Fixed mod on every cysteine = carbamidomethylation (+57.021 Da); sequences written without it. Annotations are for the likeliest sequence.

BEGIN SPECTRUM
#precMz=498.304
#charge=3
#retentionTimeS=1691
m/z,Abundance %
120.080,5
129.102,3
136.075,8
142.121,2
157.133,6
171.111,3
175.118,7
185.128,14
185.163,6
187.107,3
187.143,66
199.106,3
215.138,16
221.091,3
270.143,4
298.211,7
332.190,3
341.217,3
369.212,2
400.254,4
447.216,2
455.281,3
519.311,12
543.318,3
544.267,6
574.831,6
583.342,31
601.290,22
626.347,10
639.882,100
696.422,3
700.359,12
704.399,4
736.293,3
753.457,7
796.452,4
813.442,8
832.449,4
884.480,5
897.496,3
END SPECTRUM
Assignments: 175.118 (y1); 187.143 (a2); 215.138 (b2); 270.143 (TAP internal); 369.212 (TAPV internal); 455.281 (y8^2+); 519.311 (y9^2+); 543.318 (y5); 574.831 (y10-NH3^2+); 583.342 (y10^2+); 639.882 (y11^2+); 696.422 (y12^2+); 753.457 (y7)
Rank 1: TIIQQRPITAPVR
ID confidence: 0.99
Modified residues: none; Elemental formula: C66H117N21O18; Intensity explained: 63%; Backbone bonds with an ion: 8 of 12; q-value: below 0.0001; Precursor neutral mass: 1491.890 Da; Residues the ladder does not order: P7-I8, T9-V12

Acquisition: Source species: Caenorhabditis elegans. Conditions of this sample: material: embryos; treatment: heat stress (26 °C); extract: GFP-Trap immunoprecipitation. Digested with trypsin. Instrument: Orbitrap Exploris 480, HCD.